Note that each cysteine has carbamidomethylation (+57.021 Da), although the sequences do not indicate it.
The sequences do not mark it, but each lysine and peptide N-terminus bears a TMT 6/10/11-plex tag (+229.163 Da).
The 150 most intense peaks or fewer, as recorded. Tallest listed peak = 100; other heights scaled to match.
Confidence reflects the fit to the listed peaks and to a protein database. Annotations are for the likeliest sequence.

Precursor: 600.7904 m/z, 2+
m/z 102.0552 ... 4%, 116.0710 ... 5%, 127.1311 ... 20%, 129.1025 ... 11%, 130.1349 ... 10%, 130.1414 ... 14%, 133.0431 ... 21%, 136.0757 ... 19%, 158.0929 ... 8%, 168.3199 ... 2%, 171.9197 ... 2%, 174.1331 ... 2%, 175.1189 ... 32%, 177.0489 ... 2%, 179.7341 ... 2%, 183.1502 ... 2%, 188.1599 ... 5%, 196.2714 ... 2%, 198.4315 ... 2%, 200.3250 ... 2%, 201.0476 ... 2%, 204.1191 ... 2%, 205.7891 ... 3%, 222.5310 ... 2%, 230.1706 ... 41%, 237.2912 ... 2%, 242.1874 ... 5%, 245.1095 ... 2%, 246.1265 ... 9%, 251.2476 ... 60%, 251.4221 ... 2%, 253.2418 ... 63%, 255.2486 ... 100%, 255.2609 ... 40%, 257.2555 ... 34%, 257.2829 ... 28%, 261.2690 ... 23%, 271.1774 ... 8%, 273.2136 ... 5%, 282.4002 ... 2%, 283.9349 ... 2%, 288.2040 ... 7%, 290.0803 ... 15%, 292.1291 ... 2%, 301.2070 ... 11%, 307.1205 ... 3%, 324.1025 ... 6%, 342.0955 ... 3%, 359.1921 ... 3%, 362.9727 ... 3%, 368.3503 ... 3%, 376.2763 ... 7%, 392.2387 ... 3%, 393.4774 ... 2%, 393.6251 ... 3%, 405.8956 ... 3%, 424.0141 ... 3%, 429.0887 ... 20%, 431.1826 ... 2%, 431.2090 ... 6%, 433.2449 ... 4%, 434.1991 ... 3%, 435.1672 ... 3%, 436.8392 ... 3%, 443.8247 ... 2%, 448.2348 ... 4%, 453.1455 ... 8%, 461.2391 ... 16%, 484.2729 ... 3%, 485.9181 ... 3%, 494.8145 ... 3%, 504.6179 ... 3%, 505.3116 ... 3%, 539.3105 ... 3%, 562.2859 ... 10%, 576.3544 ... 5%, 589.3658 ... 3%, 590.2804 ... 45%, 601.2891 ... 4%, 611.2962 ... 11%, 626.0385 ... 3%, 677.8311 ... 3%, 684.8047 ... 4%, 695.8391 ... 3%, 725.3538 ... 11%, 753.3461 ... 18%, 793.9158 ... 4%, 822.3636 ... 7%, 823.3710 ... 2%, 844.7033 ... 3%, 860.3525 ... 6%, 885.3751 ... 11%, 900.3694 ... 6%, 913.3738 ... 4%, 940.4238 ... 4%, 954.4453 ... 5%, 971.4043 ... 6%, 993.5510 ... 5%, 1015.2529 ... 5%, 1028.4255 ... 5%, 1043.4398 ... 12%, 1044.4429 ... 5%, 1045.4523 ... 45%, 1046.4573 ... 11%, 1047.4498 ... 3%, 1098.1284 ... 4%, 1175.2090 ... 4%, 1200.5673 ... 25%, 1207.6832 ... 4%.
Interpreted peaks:
175.12 y1
288.20 y2
448.23 y3
611.30 y4
900.37 y6
301.21 b1
461.24 b2
590.28 b3
753.35 b4
913.37 b5
158.09 y1-NH3
271.18 y2-NH3
431.21 y3-NH3
273.21 a1
433.24 a2
562.29 a3
725.35 a4
885.38 a5
1200.57 precursor
453.15 int CEY
102.06 E immonium
133.04 C(cam) immonium
136.08 Y immonium
230.17 intact tag
127.13 tag reporter
130.13 tag reporter
130.14 tag reporter
Rank 1: ACEYCLR, secure
Formula: C47[13C]4H82N13[15N]O15S2
Calculated monoisotopic mass: 1199.5630 Da
Error: +2.7 ppm
Explained intensity: 35%
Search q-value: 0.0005
Measured neutral mass: 1199.566 Da

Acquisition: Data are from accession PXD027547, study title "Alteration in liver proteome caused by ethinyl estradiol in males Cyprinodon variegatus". The biological source of the sample is Cyprinodon variegatus. Conditions of this sample: run type: fraction series; material: liver; sex: male; TMT mix: 5 ethinyl estradiol 100 ng/L pools and 5 solvent control (DMSO) pools; time: 7 days exposure. Digestion protease: trypsin. Acquisition was done on LTQ Orbitrap Elite.